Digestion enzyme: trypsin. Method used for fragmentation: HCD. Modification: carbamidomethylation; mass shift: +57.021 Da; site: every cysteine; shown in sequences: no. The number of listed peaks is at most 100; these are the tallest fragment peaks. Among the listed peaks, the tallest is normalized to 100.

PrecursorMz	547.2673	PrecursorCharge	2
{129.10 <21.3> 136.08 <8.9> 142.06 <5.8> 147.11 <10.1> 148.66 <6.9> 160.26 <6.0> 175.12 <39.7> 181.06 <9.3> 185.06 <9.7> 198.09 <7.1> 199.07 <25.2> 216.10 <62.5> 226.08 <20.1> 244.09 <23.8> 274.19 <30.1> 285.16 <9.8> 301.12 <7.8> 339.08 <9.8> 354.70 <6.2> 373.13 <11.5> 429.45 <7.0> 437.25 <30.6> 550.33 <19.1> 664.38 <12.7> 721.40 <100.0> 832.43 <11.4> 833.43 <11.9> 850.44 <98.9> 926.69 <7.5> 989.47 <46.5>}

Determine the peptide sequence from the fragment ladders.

The precursor appears at m/z 547.2673 with charge 2+; its neutral mass is 1092.520 Da.

y ladder as read from the C-terminus, with water plus a proton (19.018) as the base:
y1 175.12: +156.10 = R
y2 274.19: +99.07 = V
y3 437.25: +163.06 = Y
y4 550.33: +113.08 = L/I
y5 664.38: +114.05 = N
y6 721.40: +57.02 = G
y7 850.44: +129.04 = E
MH+ minus the last y ion: 243.09 = maybe D + Q, or E + N, or G + W; order not shown

From a start of one proton (1.007), the b ions read from the N-terminal end:
b2 244.09: +243.08 = maybe D + Q, or E + N, or G + W; order not shown
b3 373.13: +129.04 = E

Putting the steps together: (243.08 Da)EGNLYVR. This is not a full sequence. L stands for leucine or isoleucine, which have the same mass.

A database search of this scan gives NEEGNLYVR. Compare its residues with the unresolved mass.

243.08 = NE (calculated 243.086)
Its calculated mass is 1092.520 Da, and the precursor gives 1092.520.

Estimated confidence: 0.99
Peaks accounted for: y6 721.40; y7 850.44; a2 216.10; y1 175.12; y3 437.25; y2 274.19; b2 244.09; b2-H2O 226.08; y4 550.33; y5 664.38; y7-H2O 13C 833.43; b3 373.13; y7-H2O 832.43; internal-GNL 285.16; imm. Y 136.08